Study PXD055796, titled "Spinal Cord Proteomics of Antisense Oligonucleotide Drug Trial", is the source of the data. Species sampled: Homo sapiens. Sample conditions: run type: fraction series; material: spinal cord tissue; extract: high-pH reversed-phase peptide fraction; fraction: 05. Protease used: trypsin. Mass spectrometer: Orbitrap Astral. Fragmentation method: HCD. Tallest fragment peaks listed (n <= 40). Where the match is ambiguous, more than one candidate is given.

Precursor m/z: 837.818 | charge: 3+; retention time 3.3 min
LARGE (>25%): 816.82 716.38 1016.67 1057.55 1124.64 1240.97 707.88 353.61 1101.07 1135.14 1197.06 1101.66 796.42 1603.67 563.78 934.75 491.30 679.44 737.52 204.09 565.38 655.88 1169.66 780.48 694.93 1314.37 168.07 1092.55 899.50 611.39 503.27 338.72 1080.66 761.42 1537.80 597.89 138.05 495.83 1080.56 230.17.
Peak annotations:
mz,ion
491.30,b3^2
679.44,y3
707.88,y11-NH3^2
716.38,y11^2
737.52,b1
780.48,y4
1016.67,b4-CH4SO
1080.66,b4
Ranked matches:
1) [+304.2071]-K[+304.2071]PM[+15.9949]VLGHEASGTVEK[+304.2071]: 90%
PTMs: a TMTpro tag on the N-terminus, a TMTpro tag on K1, oxidation on M3 and a TMTpro tag on K15 | Chemical formula: C92[13C]21H190N22[15N]6O32S | Calculated mass: 2510.4348 Da | Backbone bonds with an ion: 5 of 14 | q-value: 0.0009 | Protein: Sorbitol dehydrogenase (SORD, Q00796) | Protein's organism: Homo sapiens | Observed mass: 2510.432 Da | Order not shown by the fragments: P2-M3, L5-G11, V13-K15